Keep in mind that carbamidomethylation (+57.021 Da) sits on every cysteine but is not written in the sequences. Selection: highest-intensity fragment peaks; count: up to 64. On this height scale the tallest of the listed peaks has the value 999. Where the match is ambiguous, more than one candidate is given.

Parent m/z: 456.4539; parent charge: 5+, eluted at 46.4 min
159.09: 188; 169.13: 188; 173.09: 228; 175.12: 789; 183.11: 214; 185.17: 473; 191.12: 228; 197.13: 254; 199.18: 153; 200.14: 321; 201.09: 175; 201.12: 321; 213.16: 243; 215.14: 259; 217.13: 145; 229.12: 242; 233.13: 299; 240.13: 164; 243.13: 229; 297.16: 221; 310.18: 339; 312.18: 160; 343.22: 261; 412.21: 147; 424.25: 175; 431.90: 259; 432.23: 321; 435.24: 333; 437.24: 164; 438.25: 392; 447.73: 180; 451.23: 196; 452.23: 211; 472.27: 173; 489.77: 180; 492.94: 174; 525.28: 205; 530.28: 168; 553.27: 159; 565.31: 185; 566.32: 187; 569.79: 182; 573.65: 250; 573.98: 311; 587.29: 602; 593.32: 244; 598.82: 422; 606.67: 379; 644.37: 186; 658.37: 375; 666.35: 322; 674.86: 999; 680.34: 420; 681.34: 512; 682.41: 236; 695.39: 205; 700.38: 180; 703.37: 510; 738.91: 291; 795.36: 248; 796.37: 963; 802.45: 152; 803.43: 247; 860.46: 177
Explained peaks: {"175.12": "y1", "191.12": "a2", "233.13": "y4-NH3++", "297.16": "y5-NH3++", "312.18": "y2", "492.94": "y12+++", "569.79": "y9++", "573.65": "y14+++", "573.98": "y14+++ isotope", "593.32": "y5-NH3", "606.67": "y15+++", "644.37": "y16+++", "666.35": "y11-NH3++", "674.86": "y11++", "738.91": "y12++", "803.43": "y13++"}
Likeliest peptide: FAELVLEKPLDREQQAVHR (prob. 0.99)
Mods: none; Calculated mass: 2277.2230 Da; Mass error: +4.4 ppm; Bonds covered: 9 of 18

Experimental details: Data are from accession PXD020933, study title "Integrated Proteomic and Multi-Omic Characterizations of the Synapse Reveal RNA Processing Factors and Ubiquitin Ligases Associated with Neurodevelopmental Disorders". Organisms in this study: Homo sapiens and Mus musculus. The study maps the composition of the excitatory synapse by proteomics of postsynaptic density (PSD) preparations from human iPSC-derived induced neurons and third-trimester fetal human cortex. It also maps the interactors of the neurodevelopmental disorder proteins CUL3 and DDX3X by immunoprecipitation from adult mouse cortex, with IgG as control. Experimental condition: strain: hiPSC-derived induced neurons; material: induced neurons; time: 3 weeks; extract: postsynaptic density fraction. Protein digestion was performed with trypsin. These are HCD spectra acquired on Q Exactive.